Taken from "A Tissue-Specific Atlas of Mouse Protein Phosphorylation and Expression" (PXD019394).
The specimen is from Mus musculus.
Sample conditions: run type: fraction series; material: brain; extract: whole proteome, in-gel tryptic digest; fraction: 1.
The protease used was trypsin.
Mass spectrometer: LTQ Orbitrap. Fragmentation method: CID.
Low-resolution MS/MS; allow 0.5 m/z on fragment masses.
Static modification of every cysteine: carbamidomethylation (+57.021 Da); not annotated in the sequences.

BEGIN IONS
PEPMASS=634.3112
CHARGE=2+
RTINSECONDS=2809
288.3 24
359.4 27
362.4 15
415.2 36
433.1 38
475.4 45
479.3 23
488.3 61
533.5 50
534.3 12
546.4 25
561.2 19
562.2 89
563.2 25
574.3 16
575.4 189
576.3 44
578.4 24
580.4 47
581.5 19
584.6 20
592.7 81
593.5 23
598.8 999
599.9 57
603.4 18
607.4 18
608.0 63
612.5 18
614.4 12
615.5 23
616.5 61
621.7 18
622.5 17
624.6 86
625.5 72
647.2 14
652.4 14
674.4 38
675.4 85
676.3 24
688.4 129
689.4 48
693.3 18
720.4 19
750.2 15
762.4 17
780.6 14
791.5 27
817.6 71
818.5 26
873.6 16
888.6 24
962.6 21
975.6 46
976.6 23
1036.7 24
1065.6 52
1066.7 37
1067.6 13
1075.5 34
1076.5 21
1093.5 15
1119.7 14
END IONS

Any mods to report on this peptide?
No modification to report.

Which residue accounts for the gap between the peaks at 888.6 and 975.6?
The gap is 87.0, which matches serine (S), residue mass 87.0.

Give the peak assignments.
mz,ion
288.3,y2 +IR
359.4,y3 +A
575.4,y5 +SE
688.4,y6 +I
817.6,y7 +E
888.6,y8 +A
975.6,y9 +S
580.4,b5
693.3,b6 +I
1093.5,b10
433.1,b4-H2O
562.2,b5-H2O
675.4,b6-H2O
962.6,b9-H2O
1075.5,b10-H2O
563.2,b5-H2O+i
576.3,y5+i
581.5,b5+i
676.3,b6-H2O+i
689.4,y6+i
818.5,y7+i
976.6,y9+i
1076.5,b10-H2O+i

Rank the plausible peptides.
EYSAEISEAIR (prob. 99%)

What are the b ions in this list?
b5, b6 and b10.